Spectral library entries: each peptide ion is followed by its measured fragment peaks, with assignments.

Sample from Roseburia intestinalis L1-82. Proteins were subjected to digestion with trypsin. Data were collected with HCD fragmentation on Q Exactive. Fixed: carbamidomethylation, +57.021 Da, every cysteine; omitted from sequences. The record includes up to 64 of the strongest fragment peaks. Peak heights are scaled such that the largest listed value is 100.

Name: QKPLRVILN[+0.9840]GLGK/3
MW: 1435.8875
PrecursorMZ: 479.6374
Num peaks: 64
101.071 7 a1
102.055 3
110.071 10
112.087 2 imm R-NH3
120.081 14 b2-H2O++
129.066 6
129.102 100 y1-H2O
130.086 17 y1-NH3
136.076 43
143.118 3
144.081 4
145.076 3
147.113 22 y1
173.128 3
175.119 5
185.165 4
186.124 7 y2-H2O
187.107 4 y2-NH3
193.097 8
199.086 6
199.180 14 internal-IL-CO
201.123 3
204.134 25 y2
212.103 3
218.150 4
222.123 7
227.175 3 internal-IL
239.150 28 b2-H2O
240.134 20 b2-NH3
284.175 6
286.139 2 internal-LN[+0.9840]G
315.688 4
317.218 4 y3
339.225 3
347.229 3
353.223 4 b6-NH3++
360.231 3
374.239 12 y4
395.767 9
414.721 3
473.633 23 prec-H2O+++
487.250 3
489.267 8 y5
492.208 4
523.329 2 b9-H2O++
552.339 3
561.333 4
579.396 3 internal-PLRVI
581.869 4
590.874 54 y11++
600.374 3
601.373 4
602.346 5 y6
604.287 3
604.787 3
627.310 4
664.368 2
665.371 7
692.480 4 internal-PLRVIL
807.508 8
864.529 5
885.453 3
977.614 4
1034.627 3
Est. probability: 99%

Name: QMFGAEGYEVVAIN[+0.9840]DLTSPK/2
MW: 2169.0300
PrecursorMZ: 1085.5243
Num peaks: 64
167.081 23
175.119 10
184.108 27
193.097 6 internal-GY-CO
201.087 10 internal-AE
201.123 7 internal-EV-CO
205.097 11 internal-FG
214.101 11
221.092 6 internal-GY
226.155 12 y2-H2O
229.118 6 internal-EV
232.111 24 a2
242.096 14 b2-H2O
242.150 5
243.080 5 b2-NH3
244.165 58 y2
258.108 20 internal-GAE
260.106 31 b2
276.134 10 internal-FGA
276.166 9
293.113 7 internal-YE
299.171 7
315.130 9 internal-GAEG
331.197 36 y3
344.145 8 internal-IN[+0.9840]D
350.134 10 internal-EGY
389.165 6 b3-H2O
390.148 33 b3-NH3
405.176 15 internal-FGAE
407.174 22 b3
432.245 17 y4
446.186 9 b4-H2O
447.169 60 b4-NH3
449.203 6 internal-GYEV
462.198 8
479.175 6 internal-EGYE
490.212 5
514.215 6
517.223 8 b5-H2O
518.206 29 b5-NH3
535.234 5 b5
545.329 35 y5
646.265 9 b6-H2O
647.249 11 b6-NH3
660.356 52 y6
704.271 14 b7-NH3
775.383 100 y7
829.443 5
867.335 8 b8-NH3
888.467 34 y8
959.504 71 y9
995.392 8 b9-H2O
1058.572 47 y10
1076.518 11 prec-H2O++
1094.458 7 b10-H2O
1157.641 25 y11
1193.535 6 b11-H2O
1260.659 6
1286.684 25 y12
1449.745 9 y13
1506.767 31 y14
1635.813 14 y15
1763.869 12 y17
1910.935 7 y18
Est. probability: 99%